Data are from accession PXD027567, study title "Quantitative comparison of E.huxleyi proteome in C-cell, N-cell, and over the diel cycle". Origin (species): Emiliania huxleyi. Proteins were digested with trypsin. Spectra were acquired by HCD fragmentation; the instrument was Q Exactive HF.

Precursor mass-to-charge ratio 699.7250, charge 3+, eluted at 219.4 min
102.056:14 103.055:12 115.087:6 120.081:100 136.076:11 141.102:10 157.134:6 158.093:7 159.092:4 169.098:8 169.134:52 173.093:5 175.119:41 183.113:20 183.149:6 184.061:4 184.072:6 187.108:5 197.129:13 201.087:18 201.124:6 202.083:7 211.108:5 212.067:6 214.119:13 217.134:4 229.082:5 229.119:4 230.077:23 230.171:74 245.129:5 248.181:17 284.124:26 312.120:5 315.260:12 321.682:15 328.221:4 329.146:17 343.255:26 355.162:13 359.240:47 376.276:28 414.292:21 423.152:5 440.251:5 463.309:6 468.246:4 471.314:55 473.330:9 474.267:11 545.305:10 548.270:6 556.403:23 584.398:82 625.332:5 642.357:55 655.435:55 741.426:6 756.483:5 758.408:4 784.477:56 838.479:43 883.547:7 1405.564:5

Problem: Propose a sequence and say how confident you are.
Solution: [TMT6plex]-LAGLAEVNDFPVPADALR - very high, 99%

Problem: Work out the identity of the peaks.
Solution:
  102.056 imm. E
  120.081 imm. F
  141.102 int. PA-CO
  158.093 y(1)-NH3
  169.098 int. PA
  169.134 int. PV-CO
  173.093 int. AE-CO
  175.119 y(1)
  197.129 int. PV
  201.087 int. AE
  201.124 int. EV-CO
  202.083 int. ND-CO
  211.108 int. EV-H2O
  214.119 int. VN
  217.134 int. FP-CO
  229.119 int. EV
  230.077 int. ND
  230.171 intact tag
  245.129 int. FP
  284.124 int. PAD
  315.260 a(1)
  321.682 y(6)++
  329.146 int. VND
  343.255 b(1)
  355.162 int. PADA
  359.240 y(3)
  414.292 b(2)
  468.246 int. PADAL
  471.314 b(3)
  474.267 y(4)
  545.305 y(5)
  556.403 a(4)
  584.398 b(4)
  625.332 y(6)-NH3
  642.357 y(6)
  655.435 b(5)
  741.426 y(7)
  756.483 a(6)
  784.477 b(6)
  838.479 y(8)
  883.547 b(7)

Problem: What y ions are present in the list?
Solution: y1, y3, y4, y5, y6, y7 and y8.

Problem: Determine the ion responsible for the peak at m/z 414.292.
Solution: The peak at m/z 414.292 is assigned to b(2), which represents the first 2 residues (LA), charge 1+.

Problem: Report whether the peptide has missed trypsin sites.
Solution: Zero missed sites.

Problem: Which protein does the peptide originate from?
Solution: V-type proton ATPase subunit C (EHUX00137_LOCUS13884, A0A6U8TSC9), residues 25 to 42 (not unique: other genes encoding it, 1).